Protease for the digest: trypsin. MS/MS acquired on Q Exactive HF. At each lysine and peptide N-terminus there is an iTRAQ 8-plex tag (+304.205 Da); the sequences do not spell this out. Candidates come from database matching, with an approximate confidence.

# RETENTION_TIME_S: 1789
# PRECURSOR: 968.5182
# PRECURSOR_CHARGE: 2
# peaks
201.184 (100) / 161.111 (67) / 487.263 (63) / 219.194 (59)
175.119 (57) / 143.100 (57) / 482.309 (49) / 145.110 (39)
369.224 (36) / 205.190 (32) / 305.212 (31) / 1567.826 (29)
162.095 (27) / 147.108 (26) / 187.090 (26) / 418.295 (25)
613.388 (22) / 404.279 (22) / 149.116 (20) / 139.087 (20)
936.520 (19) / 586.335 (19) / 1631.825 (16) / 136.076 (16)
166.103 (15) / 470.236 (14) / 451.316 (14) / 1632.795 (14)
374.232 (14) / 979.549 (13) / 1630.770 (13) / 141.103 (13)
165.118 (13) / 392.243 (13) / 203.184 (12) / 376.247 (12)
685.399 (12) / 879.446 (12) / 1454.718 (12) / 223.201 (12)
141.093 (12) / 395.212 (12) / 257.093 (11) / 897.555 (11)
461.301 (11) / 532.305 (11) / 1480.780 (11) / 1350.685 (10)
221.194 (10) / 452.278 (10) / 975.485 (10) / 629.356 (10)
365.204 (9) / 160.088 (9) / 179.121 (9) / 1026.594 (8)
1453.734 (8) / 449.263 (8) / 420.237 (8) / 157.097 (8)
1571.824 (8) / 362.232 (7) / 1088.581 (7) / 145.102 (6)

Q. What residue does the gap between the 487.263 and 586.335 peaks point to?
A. The residue mass of valine (V) is 99.068, which matches the gap of 99.072.

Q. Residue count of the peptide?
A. 14 amino acid residues.

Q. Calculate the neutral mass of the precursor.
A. 1935.022 Da, where the mass equals 2 times (m/z − 1.00728).

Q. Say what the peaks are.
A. 175.119 is y1, 305.212 is tag ion, 392.243 is b1, 449.263 is b2, 470.236 is y4-NH3, 487.263 is y4, 532.305 is b3-CH4SO, 586.335 is y5, 685.399 is y6, 897.555 is y8, 936.520 is parent-CH4SO++, 975.485 is b6-CH4SO, 1026.594 is y9, 1350.685 is b9

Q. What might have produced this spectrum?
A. SGM[+15.9949]WQELVVVPTNR (prob. 0.99)

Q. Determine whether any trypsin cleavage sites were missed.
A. No.

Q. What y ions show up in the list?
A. y1, y4, y5, y6, y8 and y9.